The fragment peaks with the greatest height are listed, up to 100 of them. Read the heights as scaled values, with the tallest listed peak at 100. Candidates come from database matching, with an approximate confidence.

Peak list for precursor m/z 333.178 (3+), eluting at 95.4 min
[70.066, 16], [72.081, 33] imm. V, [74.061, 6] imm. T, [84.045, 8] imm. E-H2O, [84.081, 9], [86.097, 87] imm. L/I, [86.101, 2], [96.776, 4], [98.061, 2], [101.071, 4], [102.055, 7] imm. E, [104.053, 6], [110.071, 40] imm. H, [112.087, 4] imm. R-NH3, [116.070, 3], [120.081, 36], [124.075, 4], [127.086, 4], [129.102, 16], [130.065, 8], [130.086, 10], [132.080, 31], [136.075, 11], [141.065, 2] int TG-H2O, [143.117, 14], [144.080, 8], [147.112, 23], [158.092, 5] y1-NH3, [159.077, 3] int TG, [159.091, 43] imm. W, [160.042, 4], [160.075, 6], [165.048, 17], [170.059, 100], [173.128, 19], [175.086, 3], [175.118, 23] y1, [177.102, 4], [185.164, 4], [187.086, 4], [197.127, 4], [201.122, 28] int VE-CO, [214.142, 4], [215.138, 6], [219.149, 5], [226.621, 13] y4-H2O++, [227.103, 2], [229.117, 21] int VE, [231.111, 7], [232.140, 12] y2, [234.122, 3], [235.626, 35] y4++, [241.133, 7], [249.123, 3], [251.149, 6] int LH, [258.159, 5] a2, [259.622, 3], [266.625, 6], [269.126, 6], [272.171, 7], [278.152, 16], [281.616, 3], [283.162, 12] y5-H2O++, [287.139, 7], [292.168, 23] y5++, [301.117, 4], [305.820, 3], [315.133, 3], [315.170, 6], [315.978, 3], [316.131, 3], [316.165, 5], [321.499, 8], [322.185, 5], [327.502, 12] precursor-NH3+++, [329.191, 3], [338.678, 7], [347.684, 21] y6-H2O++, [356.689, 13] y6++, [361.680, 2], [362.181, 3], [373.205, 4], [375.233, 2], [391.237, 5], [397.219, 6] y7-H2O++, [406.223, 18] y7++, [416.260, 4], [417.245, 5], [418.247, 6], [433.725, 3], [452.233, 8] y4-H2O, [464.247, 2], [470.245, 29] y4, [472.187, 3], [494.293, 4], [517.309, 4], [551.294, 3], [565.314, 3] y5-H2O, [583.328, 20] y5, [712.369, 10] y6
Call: WVELHTGR
Confidence: confident
Could also be: nothing close
Modified residues: none | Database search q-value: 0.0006 | Neutral mass: 996.512 Da | Residues whose order the peaks leave open: H5-T6

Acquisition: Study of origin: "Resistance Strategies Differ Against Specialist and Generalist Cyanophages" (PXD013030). Proteins were subjected to digestion with trypsin. MS instrument: Q Exactive | fragmentation: HCD.